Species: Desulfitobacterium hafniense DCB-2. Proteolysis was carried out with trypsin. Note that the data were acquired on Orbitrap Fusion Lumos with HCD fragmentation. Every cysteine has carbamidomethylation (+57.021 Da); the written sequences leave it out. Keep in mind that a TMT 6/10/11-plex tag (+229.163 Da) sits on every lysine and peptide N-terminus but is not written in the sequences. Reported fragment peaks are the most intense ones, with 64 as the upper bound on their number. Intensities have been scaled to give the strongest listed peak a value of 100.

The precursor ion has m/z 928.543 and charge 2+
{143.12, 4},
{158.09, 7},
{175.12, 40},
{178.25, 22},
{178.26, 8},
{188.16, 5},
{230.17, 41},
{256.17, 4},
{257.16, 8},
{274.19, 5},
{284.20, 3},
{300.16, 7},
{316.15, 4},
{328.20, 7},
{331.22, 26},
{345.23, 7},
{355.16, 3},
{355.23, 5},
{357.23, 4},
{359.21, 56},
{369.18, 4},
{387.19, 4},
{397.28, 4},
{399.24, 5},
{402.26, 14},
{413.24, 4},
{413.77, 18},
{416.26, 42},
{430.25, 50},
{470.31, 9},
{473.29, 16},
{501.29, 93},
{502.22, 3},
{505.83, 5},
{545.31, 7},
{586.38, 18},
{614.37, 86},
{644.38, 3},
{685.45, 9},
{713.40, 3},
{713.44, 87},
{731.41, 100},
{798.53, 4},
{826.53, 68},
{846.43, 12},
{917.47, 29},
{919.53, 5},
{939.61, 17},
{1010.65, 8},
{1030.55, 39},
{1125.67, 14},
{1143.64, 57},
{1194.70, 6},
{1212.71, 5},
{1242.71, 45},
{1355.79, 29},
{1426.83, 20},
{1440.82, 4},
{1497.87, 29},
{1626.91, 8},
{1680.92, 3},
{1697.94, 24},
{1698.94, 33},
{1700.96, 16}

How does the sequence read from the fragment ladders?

The 2+ precursor ion, m/z 928.543, has neutral mass 1855.071 Da.

y ions: C-terminus first, starting mass water plus a proton (19.018):
y1 175.12: +156.10 = R
y2 274.19: +99.07 = V
y3 345.23: +71.04 = A
y4 416.26: +71.03 = A
y5 545.31: +129.05 = E
y6 644.38: +99.07 = V
y7 731.41: +87.03 = S
y8 846.43: +115.02 = D
y9 917.47: +71.04 = A
y10 1030.55: +113.08 = L/I
y11 1143.64: +113.09 = L/I
y12 1242.71: +99.07 = V
y13 1355.79: +113.08 = L/I
y14 1426.83: +71.04 = A
y15 1497.87: +71.04 = A
The whole peptide (MH+) lies 358.21 above the last y ion, matching E with the terminal +229.16

Starting from a proton (1.007), the b series reads from the N-terminus:
b1 359.21: +358.20 = E with the terminal +229.16
b2 430.25: +71.04 = A
b3 501.29: +71.04 = A
b4 614.37: +113.08 = L/I
b5 713.44: +99.07 = V
b6 826.53: +113.09 = L/I
b7 939.61: +113.08 = L/I
b8 1010.65: +71.04 = A
b9 1125.67: +115.02 = D
b10 1212.71: +87.04 = S
b12 1440.82: +228.11 = possibly D + L/I, or E + V, or M + P (order not shown)

The spectrum is assigned to EAALVLLADSVEAAVR, calculated mass 1855.062 Da. Caveat: nothing in these steps tells L from I.

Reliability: 99%
Peak labels: 175.12 -> y1, 274.19 -> y2, 345.23 -> y3, 416.26 -> y4, 545.31 -> y5, 644.38 -> y6, 731.41 -> y7, 846.43 -> y8, 917.47 -> y9, 1030.55 -> y10, 1143.64 -> y11, 1242.71 -> y12, 1355.79 -> y13, 1426.83 -> y14, 1497.87 -> y15, 359.21 -> b1, 430.25 -> b2, 501.29 -> b3, 614.37 -> b4, 713.44 -> b5, 826.53 -> b6, 939.61 -> b7, 1010.65 -> b8, 1125.67 -> b9, 1212.71 -> b10, 1440.82 -> b12, 158.09 -> y1-NH3, 257.16 -> y2-NH3, 328.20 -> y3-NH3, 399.24 -> y4-NH3, 713.40 -> y7-H2O, 1194.70 -> b10-H2O, 331.22 -> a1, 402.26 -> a2, 473.29 -> a3, 586.38 -> a4, 685.45 -> a5, 798.53 -> a6, 919.53 -> prec-H2O++, 256.17 -> AAL internal, 284.20 -> ALV internal, 300.16 -> LAD internal, 316.15 -> SVE internal, 355.23 -> AALV internal, 387.19 -> LADS internal, 397.28 -> ALVL internal, 413.24 -> LLAD internal, 230.17 -> tag ion